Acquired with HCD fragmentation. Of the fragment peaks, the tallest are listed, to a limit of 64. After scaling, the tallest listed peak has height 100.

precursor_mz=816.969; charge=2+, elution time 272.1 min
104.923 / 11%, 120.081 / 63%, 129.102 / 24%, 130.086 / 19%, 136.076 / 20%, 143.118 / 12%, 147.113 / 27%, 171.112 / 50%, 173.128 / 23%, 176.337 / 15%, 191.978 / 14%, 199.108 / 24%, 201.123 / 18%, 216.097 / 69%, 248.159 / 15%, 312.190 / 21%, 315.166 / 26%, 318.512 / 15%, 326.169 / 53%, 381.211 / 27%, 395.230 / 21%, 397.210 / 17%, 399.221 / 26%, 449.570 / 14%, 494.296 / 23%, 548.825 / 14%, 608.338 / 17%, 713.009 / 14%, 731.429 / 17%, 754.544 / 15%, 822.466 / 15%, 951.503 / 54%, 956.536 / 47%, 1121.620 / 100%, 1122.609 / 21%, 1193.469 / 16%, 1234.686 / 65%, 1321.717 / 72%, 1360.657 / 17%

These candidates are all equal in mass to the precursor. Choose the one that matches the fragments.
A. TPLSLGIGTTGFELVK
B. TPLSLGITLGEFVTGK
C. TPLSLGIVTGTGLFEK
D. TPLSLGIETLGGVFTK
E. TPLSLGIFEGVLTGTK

D fits best. The b and y ion matches total 8 for A, 8 for B, 8 for C, 13 for D and 9 for E.

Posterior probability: 90%
Annotated peaks: y1 = 147.113 | y2 = 248.159 | y3 = 395.230 | y4 = 494.296 | y6 = 608.338 | y8 = 822.466 | y9 = 951.503 | y11 = 1121.620 | y12 = 1234.686 | y13 = 1321.717 | b2 = 199.108 | b3 = 312.190 | b4 = 399.221 | y1-18 = 129.102 | y1-17 = 130.086 | b4-18 = 381.211 | a2 = 171.112 | int(LS-28) = 173.128 | int(LS) = 201.123 | F immonium = 120.081